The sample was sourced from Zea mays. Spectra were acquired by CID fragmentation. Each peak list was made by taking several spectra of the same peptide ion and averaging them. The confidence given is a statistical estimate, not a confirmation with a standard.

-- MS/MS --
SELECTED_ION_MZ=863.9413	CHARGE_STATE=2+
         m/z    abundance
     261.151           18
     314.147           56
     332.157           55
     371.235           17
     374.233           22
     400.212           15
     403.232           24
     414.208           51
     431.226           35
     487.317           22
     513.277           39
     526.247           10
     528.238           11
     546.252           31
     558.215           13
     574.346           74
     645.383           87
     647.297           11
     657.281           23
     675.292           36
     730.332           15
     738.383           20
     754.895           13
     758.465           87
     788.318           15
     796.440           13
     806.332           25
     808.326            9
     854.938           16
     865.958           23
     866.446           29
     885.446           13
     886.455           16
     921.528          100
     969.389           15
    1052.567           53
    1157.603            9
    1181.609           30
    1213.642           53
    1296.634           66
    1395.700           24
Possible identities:
#1 MSIVDEMYLASLINK	very strong
PTMs: none
Monoisotopic mass: 1725.8681 Da
Order not fixed by the main ion series: M1-S2, N14-K15
Annotation: y2 261.15; b3-H2O 314.15; b3 332.16; y3 374.23; a4 403.23; b4 431.23; y4 487.32; b5-H2O 528.24; b5 546.25; y5 574.35; y6 645.38; a6 647.30; b6-H2O 657.28; b6 675.29; y13 2+ 754.90; y7 758.47; b7-H2O 788.32; b7 806.33; y8 921.53; b8 969.39; y9 1052.57; y10 1181.61; y11 1296.63; y12 1395.70